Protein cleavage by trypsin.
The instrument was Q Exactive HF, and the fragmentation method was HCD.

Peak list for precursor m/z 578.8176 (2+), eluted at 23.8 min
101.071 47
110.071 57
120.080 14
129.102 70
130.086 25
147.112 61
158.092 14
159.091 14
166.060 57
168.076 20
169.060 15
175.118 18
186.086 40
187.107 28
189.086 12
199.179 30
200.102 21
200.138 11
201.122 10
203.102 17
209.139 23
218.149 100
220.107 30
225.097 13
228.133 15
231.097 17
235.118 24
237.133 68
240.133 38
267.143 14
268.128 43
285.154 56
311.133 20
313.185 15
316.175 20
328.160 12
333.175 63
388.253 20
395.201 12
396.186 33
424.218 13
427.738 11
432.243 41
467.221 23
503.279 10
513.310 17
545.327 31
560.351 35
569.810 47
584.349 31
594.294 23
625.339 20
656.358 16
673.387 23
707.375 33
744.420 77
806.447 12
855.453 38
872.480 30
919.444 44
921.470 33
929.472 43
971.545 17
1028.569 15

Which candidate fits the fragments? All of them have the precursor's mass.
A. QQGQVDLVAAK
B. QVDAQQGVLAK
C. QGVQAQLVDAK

QGVQAQLVDAK, option C.

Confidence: 99%
Annotation:
- 218.149: y2
- 744.420: y7
- 129.102: y1-18
- 333.175: y3
- 147.112: y1
- 285.154: b3
- 101.071: a1
- 569.810: precursor-18^2
- 268.128: b3-17
- 432.243: y4
- 186.086: b2
- 855.453: y8-17
- 921.470: b9-18
- 396.186: b4-17
- 707.375: b7-18
- 545.327: y5
- 872.480: y8
- 130.086: y1-17
- 467.221: b5-17
- 594.294: b6-18
- 673.387: y6
- 200.102: int(QA)
- 168.076: b2-18
- 971.545: y9
- 656.358: y6-17
- 228.133: int(VQ)
- 313.185: int(AQL)
- 1028.569: y10
- 169.060: b2-17
- 158.092: a2
- 267.143: b3-18
- 806.447: b8-18
- 328.160: int(QAQ)
- 395.201: b4-18
- 427.738: y8-18^2
- 200.138: y2-18
- 201.122: y2-17